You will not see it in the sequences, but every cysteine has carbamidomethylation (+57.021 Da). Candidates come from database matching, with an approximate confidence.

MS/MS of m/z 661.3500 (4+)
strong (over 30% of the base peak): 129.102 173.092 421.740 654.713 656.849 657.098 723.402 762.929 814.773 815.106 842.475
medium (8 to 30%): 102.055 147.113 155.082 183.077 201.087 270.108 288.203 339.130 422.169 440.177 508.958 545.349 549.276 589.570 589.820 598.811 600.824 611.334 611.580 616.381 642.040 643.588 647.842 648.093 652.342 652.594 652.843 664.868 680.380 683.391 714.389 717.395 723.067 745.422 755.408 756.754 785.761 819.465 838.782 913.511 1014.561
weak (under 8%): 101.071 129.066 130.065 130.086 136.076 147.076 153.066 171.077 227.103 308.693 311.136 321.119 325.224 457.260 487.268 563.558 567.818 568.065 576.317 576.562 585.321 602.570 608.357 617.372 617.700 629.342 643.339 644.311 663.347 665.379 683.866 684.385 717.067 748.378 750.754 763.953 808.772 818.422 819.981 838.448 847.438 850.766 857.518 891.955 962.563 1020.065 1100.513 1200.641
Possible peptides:
1. EASSTQDTGKLPVKWTAPEALREK: 0.99
Chemical formula: C115H188N32O39; Bonds covered: 18 of 23; Protein match: Tyrosine-protein kinase CSK (CSK, P41240); Location: 338-361; Precursor neutral mass: 2641.371 Da
Annotation: imm(Q) (101.071); a1 (102.055); y1-18 (129.102); y1-17 (130.086); y1 (147.113); a2 (173.092); b2-18 (183.077); b2 (201.087); int PE (227.103); b3-18 (270.108); y5^2 (308.693); int PVK (325.224); y7^2 (421.740); y8^2 (457.260); int KWTA (487.268); y13^3 (508.958); y21^4 (589.570); y21^4 iso1 (589.820); y10^2 (600.824); y16^3 (608.357); y22^4 (611.334); y22^4 iso1 (611.580); y5 (616.381); y17^3 (642.040); precursor-18^4 (656.849); precursor-17^4 (657.098); y11^2 (664.868); y18^3 (680.380); int PVKWTA (683.391); y19^3 (723.067); y19^3 iso1 (723.402); y6 (745.422); y20^3 (756.754); y13^2 (762.929); y21^3 (785.761); y22^3 (814.773); y22^3 iso1 (815.106); y14^2 (819.465); y23^3 (838.448); y23^3 iso1 (838.782); y7 (842.475); b17-18^2 (891.955); y8 (913.511); y17^2 (962.563); y9 (1014.561); y18^2 (1020.065); b11-18 (1100.513); y10 (1200.641)

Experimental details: The sample analysed here came from Homo sapiens. The sample: material: cultured breast cancer cells. Digestion protease: trypsin. Fragmentation = HCD.